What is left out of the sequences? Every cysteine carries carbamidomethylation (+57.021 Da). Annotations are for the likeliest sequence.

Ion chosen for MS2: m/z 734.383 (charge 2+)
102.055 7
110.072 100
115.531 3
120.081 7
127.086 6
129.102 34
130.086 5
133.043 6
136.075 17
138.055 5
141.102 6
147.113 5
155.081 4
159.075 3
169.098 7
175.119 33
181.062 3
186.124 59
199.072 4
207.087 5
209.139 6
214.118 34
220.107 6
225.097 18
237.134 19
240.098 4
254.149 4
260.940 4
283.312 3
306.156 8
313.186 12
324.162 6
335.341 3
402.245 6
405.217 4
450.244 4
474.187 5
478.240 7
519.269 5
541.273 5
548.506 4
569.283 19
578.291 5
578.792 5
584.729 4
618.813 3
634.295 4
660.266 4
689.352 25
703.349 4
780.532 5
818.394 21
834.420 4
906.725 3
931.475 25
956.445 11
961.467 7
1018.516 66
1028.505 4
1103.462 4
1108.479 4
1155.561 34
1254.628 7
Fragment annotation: 175.119: y1+; 402.245: y3+; 689.352: y6+; 818.394: y7+; 931.475: y8+; 1018.516: y9+; 1155.561: y10+; 578.291: y10++; 1254.628: y11+; 214.118: b2+; 313.186: b3+; 450.244: b4+; 569.283: y10-H2O++; 618.813: y11-H2O++; 519.269: b5-H2O+; 186.124: a2+; 159.075: int(AS); 207.087: int(HS-H2O); 209.139: int(VH-CO); 225.097: int(HS); 237.134: int(VH); 102.055: immonium E; 110.072: immonium H; 578.792: y10++ iso1
Call: NVVHSLEASENIR (99%)
Modified residues: none
Calculated monoisotopic mass: 1466.7478 Da
Share of listed intensity explained: 69%
Backbone bonds with an ion: 8 of 12
From protein: Prolyl 4-hydroxylase subunit alpha-3 (P4HA3, Q7Z4N8)
Precursor neutral mass: 1466.751 Da

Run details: Sample source (organism): Homo sapiens. Recorded for this sample: material: primary fibroblasts; treatment: untreated control; extract: cytoplasmic fraction; method: LC-MS/MS data-dependent, Q Exactive, label-free. The peptides result from digestion with trypsin. The data were collected using HCD fragmentation.